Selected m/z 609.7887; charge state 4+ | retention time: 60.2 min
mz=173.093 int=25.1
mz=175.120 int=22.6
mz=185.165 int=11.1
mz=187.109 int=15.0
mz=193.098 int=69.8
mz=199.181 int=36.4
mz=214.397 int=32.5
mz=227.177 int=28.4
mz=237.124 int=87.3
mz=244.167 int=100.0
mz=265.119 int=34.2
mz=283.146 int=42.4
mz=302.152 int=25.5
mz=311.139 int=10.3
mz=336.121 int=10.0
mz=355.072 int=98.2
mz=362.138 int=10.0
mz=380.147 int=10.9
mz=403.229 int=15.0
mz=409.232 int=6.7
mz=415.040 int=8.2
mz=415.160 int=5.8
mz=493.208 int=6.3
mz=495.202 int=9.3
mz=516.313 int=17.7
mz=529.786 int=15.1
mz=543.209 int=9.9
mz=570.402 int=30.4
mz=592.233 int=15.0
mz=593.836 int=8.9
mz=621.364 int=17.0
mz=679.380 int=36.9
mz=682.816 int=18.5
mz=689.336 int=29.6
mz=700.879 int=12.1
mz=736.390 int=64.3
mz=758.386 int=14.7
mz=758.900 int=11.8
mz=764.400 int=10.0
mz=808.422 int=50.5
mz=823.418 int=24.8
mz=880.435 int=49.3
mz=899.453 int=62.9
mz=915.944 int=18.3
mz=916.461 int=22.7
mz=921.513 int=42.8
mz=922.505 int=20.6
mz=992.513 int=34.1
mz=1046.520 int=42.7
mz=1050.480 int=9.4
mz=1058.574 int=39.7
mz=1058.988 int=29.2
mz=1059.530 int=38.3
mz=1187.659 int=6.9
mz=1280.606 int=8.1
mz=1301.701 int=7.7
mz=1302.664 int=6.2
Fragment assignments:
m/z 175.120: y1
m/z 403.229: y3
m/z 516.313: y4
m/z 679.380: y5
m/z 808.422: y6
m/z 921.513: y7
m/z 1058.574: y8
m/z 529.786: y8++
m/z 593.836: y9++
m/z 1301.701: y10
m/z 700.879: y11++
m/z 758.386: y12++
m/z 880.435: y14++
m/z 915.944: y15++
m/z 1058.988: y18++
m/z 1050.480: y18-NH3++
m/z 302.152: b3-H2O
m/z 336.121: YGD internal
Best match: VGYGDNADEDVDKHIEYLVER (firm)
Modifications: none
Elemental formula: C105H158N28O39
Error: +0.7 ppm
Share of listed intensity explained: 27%
Backbone bonds with an ion: 14 of 20
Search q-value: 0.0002
Source protein: Lysine-rich membrane-associated PHISTb protein (PF3D7_0532400, Q8I3F0)
Location: 351-371
Taxon: Plasmodium falciparum

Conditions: Origin (species): Plasmodium falciparum 3D7. Sample conditions: strain: 3D7. enzyme=trypsin. Peptides were fragmented with HCD and the spectra were recorded on Q Exactive HF-X.